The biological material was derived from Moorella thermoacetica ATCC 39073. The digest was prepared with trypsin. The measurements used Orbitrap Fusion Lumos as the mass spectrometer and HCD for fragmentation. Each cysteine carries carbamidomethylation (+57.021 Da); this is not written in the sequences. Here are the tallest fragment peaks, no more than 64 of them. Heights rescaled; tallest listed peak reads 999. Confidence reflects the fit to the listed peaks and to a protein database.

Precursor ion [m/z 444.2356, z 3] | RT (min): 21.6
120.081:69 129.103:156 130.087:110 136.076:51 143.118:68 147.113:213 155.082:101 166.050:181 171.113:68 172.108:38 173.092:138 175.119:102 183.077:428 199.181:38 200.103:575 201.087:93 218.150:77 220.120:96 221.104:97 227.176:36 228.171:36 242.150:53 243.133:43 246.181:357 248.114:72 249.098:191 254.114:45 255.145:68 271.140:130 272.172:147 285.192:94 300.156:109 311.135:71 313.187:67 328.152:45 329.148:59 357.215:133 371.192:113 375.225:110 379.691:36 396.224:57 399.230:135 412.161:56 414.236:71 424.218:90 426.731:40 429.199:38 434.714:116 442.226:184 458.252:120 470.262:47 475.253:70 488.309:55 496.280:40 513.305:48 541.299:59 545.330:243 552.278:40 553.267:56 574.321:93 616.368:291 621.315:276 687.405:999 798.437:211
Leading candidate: HAHTFQYVTVK
Confidence: toss-up, 60%
Competing matches: -
Fragment assignments: 147.113: y1+ +K, 246.181: y2+ +V, 129.103: y1-H2O+, 130.087: y1-NH3+, 228.171: y2-H2O+, 328.152: b3-H2O+, 429.199: b4-H2O+, 120.081: imm. F, 136.076: imm. Y